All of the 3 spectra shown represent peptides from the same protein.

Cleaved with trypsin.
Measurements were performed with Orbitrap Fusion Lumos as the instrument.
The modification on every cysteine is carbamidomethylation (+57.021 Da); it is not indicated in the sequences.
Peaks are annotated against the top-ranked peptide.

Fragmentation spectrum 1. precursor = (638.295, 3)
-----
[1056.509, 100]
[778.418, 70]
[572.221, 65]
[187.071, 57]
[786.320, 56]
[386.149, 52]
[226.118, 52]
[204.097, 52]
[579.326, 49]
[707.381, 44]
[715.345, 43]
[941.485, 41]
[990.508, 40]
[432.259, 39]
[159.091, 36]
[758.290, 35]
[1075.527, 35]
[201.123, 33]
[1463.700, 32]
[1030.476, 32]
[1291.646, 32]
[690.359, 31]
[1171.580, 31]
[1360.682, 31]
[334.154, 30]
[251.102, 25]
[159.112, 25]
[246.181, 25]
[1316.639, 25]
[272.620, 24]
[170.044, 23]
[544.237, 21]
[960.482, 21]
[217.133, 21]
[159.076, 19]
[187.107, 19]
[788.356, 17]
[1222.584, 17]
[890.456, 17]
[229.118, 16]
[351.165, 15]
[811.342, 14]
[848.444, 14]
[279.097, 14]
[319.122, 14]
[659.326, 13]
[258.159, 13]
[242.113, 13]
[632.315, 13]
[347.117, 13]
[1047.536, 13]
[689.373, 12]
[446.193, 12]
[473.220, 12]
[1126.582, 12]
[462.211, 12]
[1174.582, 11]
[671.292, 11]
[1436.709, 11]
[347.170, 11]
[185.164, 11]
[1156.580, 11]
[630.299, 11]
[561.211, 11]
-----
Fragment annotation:
y2 +VK: 246.181
y3 +W: 432.259
y4 +F: 579.326
y5 +Q: 707.381
y6 +A: 778.418
y7 +Y: 941.485
y8 +D: 1056.509
b2 +AD: 187.071
b6: 758.290
y5-NH3: 690.359
a2: 159.076
int(AQF): 347.170
int(PQC): 386.149
int(QFW): 462.211
int(CWVD): 561.211
int(PQCWV): 671.292
int(PQCWVD): 786.320
immonium W: 159.091
Leading candidate: ADPQCWVDYAQFWVK (confidence 0.99)

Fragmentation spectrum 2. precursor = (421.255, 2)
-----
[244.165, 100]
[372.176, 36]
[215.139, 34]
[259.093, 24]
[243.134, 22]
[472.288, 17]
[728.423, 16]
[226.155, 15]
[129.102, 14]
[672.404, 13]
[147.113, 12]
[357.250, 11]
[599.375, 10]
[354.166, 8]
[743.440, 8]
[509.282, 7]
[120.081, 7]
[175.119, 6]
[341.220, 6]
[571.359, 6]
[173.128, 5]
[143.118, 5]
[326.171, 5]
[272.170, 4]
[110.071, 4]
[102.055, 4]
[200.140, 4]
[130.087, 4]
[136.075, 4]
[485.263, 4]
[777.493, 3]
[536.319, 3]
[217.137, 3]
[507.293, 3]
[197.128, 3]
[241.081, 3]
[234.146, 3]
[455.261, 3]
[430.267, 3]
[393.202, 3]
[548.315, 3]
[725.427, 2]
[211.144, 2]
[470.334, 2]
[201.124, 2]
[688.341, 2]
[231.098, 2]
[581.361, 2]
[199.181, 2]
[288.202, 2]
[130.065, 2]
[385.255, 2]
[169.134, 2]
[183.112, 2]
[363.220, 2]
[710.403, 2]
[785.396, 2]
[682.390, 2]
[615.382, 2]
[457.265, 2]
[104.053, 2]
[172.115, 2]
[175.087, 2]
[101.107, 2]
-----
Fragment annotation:
y1 +K: 147.113
y2 +P: 244.165
y3 +I: 357.250
y4 +I: 470.334
y5 +E: 599.375
y6 +E: 728.423
b2 +IE: 243.134
b3 +E: 372.176
b4 +I: 485.263
y1-H2O: 129.102
y1-NH3: 130.087
y2-H2O: 226.155
y5-H2O: 581.361
y6-H2O: 710.403
b3-H2O: 354.166
a2: 215.139
a4: 457.265
int(IP): 211.144
int(EE-CO): 231.098
int(EE-H2O): 241.081
int(EE): 259.093
immonium K: 101.107
immonium E: 102.055
Leading candidate: IEEIIPK (confidence 0.99)

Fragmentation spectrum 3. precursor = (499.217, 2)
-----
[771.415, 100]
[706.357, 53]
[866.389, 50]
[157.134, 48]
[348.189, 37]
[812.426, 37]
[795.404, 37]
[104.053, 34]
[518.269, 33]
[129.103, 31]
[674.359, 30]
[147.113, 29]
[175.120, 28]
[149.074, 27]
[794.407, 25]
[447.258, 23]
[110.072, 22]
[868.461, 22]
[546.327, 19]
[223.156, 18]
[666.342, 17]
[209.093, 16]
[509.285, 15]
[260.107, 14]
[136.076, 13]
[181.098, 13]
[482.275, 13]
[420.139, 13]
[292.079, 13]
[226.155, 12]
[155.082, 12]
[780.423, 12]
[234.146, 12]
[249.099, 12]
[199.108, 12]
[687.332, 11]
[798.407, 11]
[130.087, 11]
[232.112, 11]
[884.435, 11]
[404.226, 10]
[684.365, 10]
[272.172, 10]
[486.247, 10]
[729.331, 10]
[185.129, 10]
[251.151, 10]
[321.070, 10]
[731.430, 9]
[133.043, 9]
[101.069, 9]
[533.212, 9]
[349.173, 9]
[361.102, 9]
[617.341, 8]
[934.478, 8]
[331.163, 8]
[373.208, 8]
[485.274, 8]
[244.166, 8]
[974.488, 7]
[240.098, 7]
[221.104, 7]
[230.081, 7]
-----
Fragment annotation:
y1 +K: 147.113
y2 +S: 234.146
y3 +N: 348.189
y4 +V: 447.258
y5 +V: 546.327
y6 +C: 706.357
y7 +C: 866.389
b2 +MC: 292.079
y1-H2O: 129.103
y1-NH3: 130.087
y3-NH3: 331.163
int(CCV): 420.139
immonium M: 104.053
immonium C(cam): 133.043
Leading candidate: MCCVVNSK (confidence 0.99)

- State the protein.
  Tetratricopeptide repeat protein 18 (g.25159, A0A1B6GW01, Cuerna arida).

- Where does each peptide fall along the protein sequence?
  IEEIIPK (547-553), MCCVVNSK (662-669), ADPQCWVDYAQFWVK (716-730).

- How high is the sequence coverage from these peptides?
  Coverage: 30 of 1064 residues, 3%.